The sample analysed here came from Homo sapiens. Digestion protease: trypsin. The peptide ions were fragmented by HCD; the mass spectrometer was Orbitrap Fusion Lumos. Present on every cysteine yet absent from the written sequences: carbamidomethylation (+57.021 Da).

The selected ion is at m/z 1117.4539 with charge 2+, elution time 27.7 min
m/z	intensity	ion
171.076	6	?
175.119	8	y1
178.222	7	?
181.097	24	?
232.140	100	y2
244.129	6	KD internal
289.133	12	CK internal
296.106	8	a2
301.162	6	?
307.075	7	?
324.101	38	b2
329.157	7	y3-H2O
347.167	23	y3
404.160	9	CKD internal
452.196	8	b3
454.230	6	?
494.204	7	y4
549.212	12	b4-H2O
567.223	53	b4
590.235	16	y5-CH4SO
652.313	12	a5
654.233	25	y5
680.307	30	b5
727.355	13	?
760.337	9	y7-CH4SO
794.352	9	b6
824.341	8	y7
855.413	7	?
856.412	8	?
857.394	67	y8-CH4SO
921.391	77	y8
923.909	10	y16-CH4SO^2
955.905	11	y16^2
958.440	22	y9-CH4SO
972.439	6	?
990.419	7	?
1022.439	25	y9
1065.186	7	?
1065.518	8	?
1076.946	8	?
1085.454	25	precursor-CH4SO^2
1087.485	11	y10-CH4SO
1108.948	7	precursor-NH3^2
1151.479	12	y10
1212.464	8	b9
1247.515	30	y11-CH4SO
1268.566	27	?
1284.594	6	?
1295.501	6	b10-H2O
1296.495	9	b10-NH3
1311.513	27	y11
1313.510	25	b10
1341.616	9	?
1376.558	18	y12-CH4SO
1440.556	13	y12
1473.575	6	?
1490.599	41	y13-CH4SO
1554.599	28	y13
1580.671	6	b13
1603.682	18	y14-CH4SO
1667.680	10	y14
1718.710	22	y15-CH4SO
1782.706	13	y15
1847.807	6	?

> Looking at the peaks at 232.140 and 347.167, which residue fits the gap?
Spacing 115.027 -> asparagine (N) with deamidation, residue mass 115.027.

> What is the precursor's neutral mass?
That works out to 2232.893 Da: (m/z − 1.00728) × 2.

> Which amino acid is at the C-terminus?
R, that is, arginine.

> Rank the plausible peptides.
YCKDINECETPGICM(ox)N(deam)GR
ID confidence: 99%

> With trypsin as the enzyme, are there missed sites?
n = 1; after K3.

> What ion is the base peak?
m/z 232.140 represents y2, namely the last 2 residues (GR), charge 1+.

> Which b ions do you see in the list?
b2, b3, b4, b5, b6, b9, b10 and b13.